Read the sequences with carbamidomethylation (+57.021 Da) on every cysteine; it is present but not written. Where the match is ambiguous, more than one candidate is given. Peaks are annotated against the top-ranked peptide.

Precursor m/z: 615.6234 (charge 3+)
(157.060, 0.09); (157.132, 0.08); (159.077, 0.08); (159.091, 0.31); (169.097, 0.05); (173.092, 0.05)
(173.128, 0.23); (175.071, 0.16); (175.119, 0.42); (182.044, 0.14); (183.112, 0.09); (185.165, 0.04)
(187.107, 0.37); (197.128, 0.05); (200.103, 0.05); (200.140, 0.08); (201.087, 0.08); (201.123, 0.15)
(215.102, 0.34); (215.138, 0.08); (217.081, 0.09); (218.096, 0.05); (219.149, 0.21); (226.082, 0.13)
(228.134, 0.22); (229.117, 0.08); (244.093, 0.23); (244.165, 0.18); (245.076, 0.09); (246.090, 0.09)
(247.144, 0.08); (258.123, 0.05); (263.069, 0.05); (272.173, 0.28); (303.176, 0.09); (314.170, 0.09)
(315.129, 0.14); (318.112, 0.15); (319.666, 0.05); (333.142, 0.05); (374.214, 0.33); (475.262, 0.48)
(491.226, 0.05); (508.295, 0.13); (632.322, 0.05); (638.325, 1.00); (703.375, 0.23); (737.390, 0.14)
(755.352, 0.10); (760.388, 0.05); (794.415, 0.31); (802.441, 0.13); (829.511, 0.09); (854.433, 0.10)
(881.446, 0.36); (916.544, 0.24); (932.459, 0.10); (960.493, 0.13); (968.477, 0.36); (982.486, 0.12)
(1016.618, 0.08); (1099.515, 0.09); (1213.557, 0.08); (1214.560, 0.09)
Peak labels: y1 +R 175.12 | y2 +Q 303.18 | y3 +A 374.21 | y4 +T 475.26 | y5 +Y 638.33 | y5(2+) 319.67 | y6 +V 737.39 | y7 +G 794.42 | y8 +S 881.45 | y9 +S 968.48 | y10 +M 1099.52 | y11 +N 1213.56 | b2 +SS 175.07 | b4 +SA 333.14 | b2-H2O 157.06 | b3-H2O 244.09 | b4-H2O 315.13 | int(SA) 159.08 | int(TA) 173.09 | int(AQ) 200.10 | int(LN-CO) 200.14 | int(NM-CO) 218.10 | int(LN) 228.13 | int(NM) 246.09 | int(AW) 258.12 | Imm-W 159.09 | y11+i 1214.56
Best candidate: SSSAWLNMSSGVYTAQR 99%
PTMs: none; Elemental formula: C78H121N23O27S; Monoisotopic mass: 1843.8523 Da; Bonds covered: 13 of 16; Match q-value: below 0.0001; Protein match: Bacterial extracellular solute-binding protein, family 7 (SPO2573, Q5LQB9); Protein's organism: Ruegeria pomeroyi; Measured neutral mass: 1843.848 Da; Stretches of unproven order: S3-A4, W5-L6

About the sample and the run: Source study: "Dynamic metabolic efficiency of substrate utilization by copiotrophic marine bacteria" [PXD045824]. Species in the dataset: Alteromonas macleodii and Ruegeria pomeroyi DSS-3. Proteins were digested with trypsin. Spectra were acquired on Orbitrap Fusion.